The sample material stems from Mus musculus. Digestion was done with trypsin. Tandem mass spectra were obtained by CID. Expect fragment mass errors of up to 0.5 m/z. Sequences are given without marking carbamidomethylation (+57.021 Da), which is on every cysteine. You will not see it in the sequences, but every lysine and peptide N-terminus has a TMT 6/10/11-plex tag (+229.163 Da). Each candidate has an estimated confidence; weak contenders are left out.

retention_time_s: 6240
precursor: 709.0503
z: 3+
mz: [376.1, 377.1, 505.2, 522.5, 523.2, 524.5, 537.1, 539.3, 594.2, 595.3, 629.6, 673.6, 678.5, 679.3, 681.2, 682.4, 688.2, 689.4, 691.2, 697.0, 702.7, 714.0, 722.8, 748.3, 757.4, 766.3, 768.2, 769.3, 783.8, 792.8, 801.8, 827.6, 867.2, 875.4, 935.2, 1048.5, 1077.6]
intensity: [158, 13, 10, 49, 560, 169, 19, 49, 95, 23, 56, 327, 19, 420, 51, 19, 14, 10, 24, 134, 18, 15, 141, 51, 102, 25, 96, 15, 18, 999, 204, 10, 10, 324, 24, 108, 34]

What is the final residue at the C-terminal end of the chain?
Lysine, written K.

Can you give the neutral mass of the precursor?
2124.129 Da, obtained as 3 × (m/z − 1.00728).

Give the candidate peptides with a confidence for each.
GSCGESQLPLVSSAFK
Probability: 0.99

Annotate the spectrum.
y1 376.1 | y1 isotope 377.1 | y2 523.2 | y8++ 539.3 | y3 594.2 | y3 isotope 595.3 | b10++ 629.6 | b11++ 679.3 | y4 681.2 | y4 isotope 682.4 | b12++ 722.8 | b13-H2O++ 757.4 | b13++ 766.3 | y5 768.2 | y5 isotope 769.3 | b14-H2O++ 792.8 | b14++ 801.8 | b15++ 875.4 | b7 935.2 | b8 1048.5 | y8 1077.6

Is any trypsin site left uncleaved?
No site was missed.

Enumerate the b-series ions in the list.
b7, b8, b10, b11, b12, b13, b14 and b15.